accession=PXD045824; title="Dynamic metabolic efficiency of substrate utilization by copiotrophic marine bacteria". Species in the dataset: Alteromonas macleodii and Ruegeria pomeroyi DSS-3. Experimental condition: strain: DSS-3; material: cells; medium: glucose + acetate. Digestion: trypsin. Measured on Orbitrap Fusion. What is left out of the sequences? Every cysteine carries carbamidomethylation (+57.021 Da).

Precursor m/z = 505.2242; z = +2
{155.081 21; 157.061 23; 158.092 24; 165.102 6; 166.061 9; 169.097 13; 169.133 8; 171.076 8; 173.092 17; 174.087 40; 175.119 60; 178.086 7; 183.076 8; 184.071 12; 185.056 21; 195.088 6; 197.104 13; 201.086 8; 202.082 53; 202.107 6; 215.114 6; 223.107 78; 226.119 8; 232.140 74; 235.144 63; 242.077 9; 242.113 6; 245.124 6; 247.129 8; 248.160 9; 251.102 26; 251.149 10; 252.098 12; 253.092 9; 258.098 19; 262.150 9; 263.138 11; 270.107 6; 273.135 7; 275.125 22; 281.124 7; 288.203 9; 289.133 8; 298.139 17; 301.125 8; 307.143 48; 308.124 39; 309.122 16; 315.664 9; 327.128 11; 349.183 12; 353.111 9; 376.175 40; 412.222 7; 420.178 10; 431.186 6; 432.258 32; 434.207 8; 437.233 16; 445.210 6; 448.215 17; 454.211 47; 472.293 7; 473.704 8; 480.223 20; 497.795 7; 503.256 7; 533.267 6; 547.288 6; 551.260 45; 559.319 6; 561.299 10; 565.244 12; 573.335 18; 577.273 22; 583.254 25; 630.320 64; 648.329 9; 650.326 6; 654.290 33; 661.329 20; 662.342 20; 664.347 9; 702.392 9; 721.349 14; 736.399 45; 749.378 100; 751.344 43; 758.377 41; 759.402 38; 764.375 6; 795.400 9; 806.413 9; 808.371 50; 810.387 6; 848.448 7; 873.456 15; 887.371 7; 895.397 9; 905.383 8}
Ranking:
  NSGPAEFCK (very high, 99%)
Matched intensity: 25%; Cleavages seen: 7 of 8; Neutral mass: 1008.434 Da; Stretches of unproven order: C8-K9
Assigned peaks: y2 (307.143), y3 (454.211), y4 (583.254), y5 (654.290), y6 (751.344), y6^2 (376.175), y7 (808.371), y8 (895.397), b2 (202.082), y2-H2O (289.133), y4-H2O (565.244), b2-H2O (184.071), b2-NH3 (185.056), b3-NH3 (242.077), a2 (174.087), internal-GPA (226.119), internal-SGP (242.113), internal-PAE (298.139), internal-PAEF (445.210)
Further peaks fit a co-eluting peptide: SYGAPVSDGR/2 at m/z 504.74, with y1 (175.119), y2 (232.140), b2 (251.102), b3 (308.124), y5 (533.267), y6 (630.320), y8 (758.377)